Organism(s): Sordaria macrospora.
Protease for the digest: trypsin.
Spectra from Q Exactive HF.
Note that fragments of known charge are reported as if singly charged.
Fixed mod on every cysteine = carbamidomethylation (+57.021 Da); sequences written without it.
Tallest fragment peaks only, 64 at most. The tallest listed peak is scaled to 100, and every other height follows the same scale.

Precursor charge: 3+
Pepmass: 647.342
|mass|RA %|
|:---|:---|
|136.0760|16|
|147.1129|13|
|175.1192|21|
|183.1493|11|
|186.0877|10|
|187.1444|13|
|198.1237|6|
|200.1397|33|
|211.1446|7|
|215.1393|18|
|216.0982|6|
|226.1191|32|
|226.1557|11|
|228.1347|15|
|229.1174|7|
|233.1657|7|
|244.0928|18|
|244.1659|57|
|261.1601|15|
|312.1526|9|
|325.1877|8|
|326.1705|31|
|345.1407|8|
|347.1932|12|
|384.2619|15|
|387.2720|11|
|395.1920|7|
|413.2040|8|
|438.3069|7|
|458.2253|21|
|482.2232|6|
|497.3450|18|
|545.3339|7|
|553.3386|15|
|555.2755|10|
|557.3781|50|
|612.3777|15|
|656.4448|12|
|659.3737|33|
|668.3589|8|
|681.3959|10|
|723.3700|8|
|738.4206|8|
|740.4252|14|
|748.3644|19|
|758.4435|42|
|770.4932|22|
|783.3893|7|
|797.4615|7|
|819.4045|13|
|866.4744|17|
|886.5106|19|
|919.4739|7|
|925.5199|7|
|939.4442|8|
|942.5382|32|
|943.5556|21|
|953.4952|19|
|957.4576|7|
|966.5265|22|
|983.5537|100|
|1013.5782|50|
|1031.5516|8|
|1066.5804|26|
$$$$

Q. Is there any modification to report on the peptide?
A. Modifications to report: none.

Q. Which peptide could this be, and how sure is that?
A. LTDQPLDSSPQVNTSLPK
Estimated probability: 99%

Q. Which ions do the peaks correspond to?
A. 983.5537 = y9, 244.1659 = y2, 758.4435 = y7, 659.3737 = y6, 326.1705 = int. PLD, 966.5265 = y9-NH3, 458.2253 = b4, 215.1393 = b2, 740.4252 = y7-H2O, 147.1129 = y1, 187.1444 = a2, 226.1557 = y2-H2O, 555.2755 = b5, 312.1526 = b3-H2O, 413.2040 = int. PLDS, 939.4442 = b9-H2O, 668.3589 = b6, 345.1407 = int. TDQ, 325.1877 = int. PQV, 957.4576 = b9, 545.3339 = y5, 783.3893 = b7

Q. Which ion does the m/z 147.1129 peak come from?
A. m/z: 147.1129 | Ion: y1 | Description: the last residue (K), charge 1+